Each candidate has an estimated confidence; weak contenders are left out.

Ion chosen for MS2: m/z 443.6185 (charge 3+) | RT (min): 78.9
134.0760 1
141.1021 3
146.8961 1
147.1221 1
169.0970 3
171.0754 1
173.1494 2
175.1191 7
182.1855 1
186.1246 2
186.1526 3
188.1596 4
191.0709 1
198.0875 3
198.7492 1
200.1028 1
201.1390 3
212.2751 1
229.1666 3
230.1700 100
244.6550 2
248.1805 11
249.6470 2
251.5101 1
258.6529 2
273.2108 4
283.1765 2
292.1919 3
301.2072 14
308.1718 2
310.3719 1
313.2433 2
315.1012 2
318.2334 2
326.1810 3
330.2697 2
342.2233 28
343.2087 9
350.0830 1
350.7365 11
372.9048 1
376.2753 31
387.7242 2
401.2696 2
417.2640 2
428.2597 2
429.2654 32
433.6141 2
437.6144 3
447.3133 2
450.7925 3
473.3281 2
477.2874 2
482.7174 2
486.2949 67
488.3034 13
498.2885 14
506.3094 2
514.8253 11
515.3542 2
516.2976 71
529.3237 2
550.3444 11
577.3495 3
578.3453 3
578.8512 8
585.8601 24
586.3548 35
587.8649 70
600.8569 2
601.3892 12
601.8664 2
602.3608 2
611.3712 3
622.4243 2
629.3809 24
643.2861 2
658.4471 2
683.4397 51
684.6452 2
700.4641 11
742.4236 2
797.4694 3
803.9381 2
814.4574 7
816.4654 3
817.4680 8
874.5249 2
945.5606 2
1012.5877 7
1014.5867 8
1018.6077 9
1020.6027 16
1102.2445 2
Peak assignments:
- 230.1700: intact tag
- 273.2108: a1
- 301.2072: b1
- 342.2233: y4-NH3^2
- 350.7365: y4^2
- 376.2753: y1
- 401.2696: a2
- 429.2654: b2
- 437.6144: p-H2O^3
- 450.7925: y6^2
- 477.2874: b7^2
- 488.3034: a3
- 498.2885: b3-H2O
- 506.3094: y7-NH3^2
- 514.8253: y7^2
- 515.3542: y2-NH3
- 516.2976: b3
- 601.3892: a4
- 611.3712: b4-H2O
- 629.3809: b4
- 683.4397: y4-NH3
- 700.4641: y4
- 797.4694: b6
Candidates:
* [+229.1629]-AQSIPARK[+229.1629], probability 0.98
Modifications: a TMT 6/10/11-plex tag on the N-terminus and a TMT 6/10/11-plex tag on K8
Monoisotopic mass: 1327.8342 Da
Share of listed intensity explained: 52%
Cleavages seen: 6 of 7
Source protein: Craniofacial development protein 1 (CFDP1, Q9UEE9)
Location: 55-62
Species: Homo sapiens
Order not shown by the fragments: P5-A6

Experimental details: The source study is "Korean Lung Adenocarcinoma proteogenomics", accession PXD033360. The biological source of the sample is Homo sapiens. The sample: material: lung tissue; clinical group: never-smoker lung adenocarcinoma without EGFR or ALK alteration; extract: tryptic peptides, high-pH reversed-phase fraction, global proteome; fraction: 10. For digestion, trypsin was used. Instrument = Q Exactive; fragmentation = HCD.